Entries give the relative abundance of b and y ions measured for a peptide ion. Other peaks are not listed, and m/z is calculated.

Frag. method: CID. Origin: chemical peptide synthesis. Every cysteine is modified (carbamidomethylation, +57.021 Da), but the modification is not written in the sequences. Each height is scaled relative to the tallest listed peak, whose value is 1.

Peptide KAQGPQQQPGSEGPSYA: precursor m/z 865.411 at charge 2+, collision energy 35
253.118 0.020 <y2+>; 328.198 0.062 <b3+>; 340.150 0.012 <y3+>; 385.219 0.045 <b4+>; 437.203 0.279 <y4+>;
482.254 0.085 <b9++>; 482.272 0.085 <b5+>; 494.225 0.577 <y5+>; 554.281 0.004 <b11++>; 610.331 0.201 <b6+>;
618.802 0.025 <b12++>; 623.267 0.160 <y6+>; 647.313 0.048 <b13++>; 695.839 0.078 <b14++>; 710.299 0.122 <y7+>;
738.389 0.645 <b7+>; 739.355 0.693 <b15++>; 767.321 0.101 <y8+>; 820.887 0.870 <b16++>; 866.448 0.011 <b8+>;
963.501 0.079 <b9+>; 992.432 0.392 <y10+>; 1020.522 0.159 <b10+>; 1107.554 0.319 <b11+>; 1120.491 0.140 <y11+>;
1236.597 1.000 <b12+>; 1248.549 0.011 <y12+>; 1293.618 0.394 <b13+>; 1345.602 0.103 <y13+>; 1390.671 0.005 <b14+>;
1402.623 0.287 <y14+>; 1477.703 0.019 <b15+>; 1530.682 0.066 <y15+>; 1601.719 0.003 <y16+>

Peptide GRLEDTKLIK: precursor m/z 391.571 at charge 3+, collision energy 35
147.113 0.036 <y1+>; 187.144 0.001 <y3++>; 214.130 0.006 <b2+>; 228.632 0.001 <b4++>; 251.192 0.009 <y4++>;
260.197 0.012 <y2+>; 286.145 0.001 <b5++>; 301.715 1.000 <y5++>; 327.214 0.008 <b3+>; 336.669 0.005 <b6++>;
359.229 0.031 <y6++>; 373.281 0.099 <y3+>; 400.717 0.003 <b7++>; 456.257 0.060 <b4+>; 457.259 0.033 <b8++>;
480.292 0.006 <y8++>; 501.376 0.026 <y4+>; 513.801 0.049 <b9++>; 558.343 0.002 <y9++>; 571.283 0.482 <b5+>;
602.424 0.003 <y5+>; 672.331 0.014 <b6+>; 717.451 0.002 <y6+>; 800.426 0.008 <b7+>; 846.493 0.001 <y7+>;
913.510 0.001 <b8+>

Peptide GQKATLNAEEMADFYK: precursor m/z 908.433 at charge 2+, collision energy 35
310.176 0.065 <y2+>; 314.182 0.032 <b3+>; 385.219 0.146 <b4+>; 457.241 0.265 <b9++>; 457.245 0.265 <y3+>;
486.267 0.082 <b5+>; 516.721 0.012 <y8++>; 521.762 0.009 <b10++>; 552.239 0.011 <y9++>; 572.271 0.210 <y4+>;
587.282 0.007 <b11++>; 599.351 0.246 <b6+>; 609.261 0.025 <y10++>; 643.309 0.197 <y5+>; 665.803 0.023 <y11++>;
680.314 0.039 <b13++>; 713.394 0.117 <b7+>; 716.327 0.030 <y12++>; 753.848 0.042 <b14++>; 774.349 0.279 <y6+>;
784.431 0.131 <b8+>; 815.893 0.959 <y14++>; 835.380 0.112 <b15++>; 879.922 0.083 <y15++>; 903.392 0.007 <y7+>;
913.474 0.021 <b9+>; 1032.434 0.415 <y8+>; 1042.516 0.133 <b10+>; 1103.471 0.507 <y9+>; 1173.557 0.099 <b11+>;
1217.514 1.000 <y10+>; 1244.594 0.167 <b12+>; 1330.598 0.565 <y11+>; 1359.621 0.459 <b13+>; 1431.646 0.890 <y12+>;
1502.683 0.742 <y13+>; 1506.689 0.155 <b14+>; 1630.778 0.095 <y14+>; 1669.753 0.109 <b15+>